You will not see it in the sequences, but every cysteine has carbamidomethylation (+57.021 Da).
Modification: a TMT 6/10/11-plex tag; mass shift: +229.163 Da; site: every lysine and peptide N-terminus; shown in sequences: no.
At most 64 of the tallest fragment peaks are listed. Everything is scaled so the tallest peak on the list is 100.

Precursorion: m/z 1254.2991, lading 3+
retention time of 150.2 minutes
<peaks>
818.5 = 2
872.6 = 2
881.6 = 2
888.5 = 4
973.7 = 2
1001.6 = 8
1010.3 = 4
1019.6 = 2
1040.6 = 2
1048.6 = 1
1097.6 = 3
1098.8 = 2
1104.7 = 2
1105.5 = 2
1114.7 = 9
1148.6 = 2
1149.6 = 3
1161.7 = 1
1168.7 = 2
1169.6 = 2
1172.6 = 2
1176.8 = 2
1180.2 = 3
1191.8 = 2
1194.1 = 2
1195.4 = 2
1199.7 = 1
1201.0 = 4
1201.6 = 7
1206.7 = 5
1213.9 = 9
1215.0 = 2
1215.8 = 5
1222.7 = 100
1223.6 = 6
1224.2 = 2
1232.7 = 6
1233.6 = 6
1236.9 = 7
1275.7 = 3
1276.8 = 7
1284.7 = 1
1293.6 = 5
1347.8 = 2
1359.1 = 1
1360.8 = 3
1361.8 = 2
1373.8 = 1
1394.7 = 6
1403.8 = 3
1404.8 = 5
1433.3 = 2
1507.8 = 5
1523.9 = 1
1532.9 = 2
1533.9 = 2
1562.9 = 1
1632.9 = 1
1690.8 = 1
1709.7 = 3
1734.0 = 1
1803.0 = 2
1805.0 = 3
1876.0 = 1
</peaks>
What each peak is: 1010.3 -> y15²⁺; 1201.0 -> y19²⁺; 1148.6 -> b8; 1360.8 -> b10; 1361.8 -> b10 iso1
Rank 1: NPSENTFELVPLGDEEEEEKNESVLLEGR
Confidence: 90%
Calculated monoisotopic mass: 3759.8733 Da; Intensity explained: 5%; From protein: Proteinase-activated receptor 1 (F2r, P30558); Location: 47-75; Taxon: Mus musculus; Order not shown by the fragments: N1-E8, L9-V10, P11-D14, E15-R29

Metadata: Origin (species): Mus musculus. Sample conditions: strain: NIH3T3; material: cell lysate; extract: biotinylated 20(S)-hydroxycholesterol probe pulldown; method: TMT6plex labelling, real-time search. Digestion protease: trypsin. Fragmentation type: CID. Fragments were measured at unit resolution, so match them within 0.5 m/z.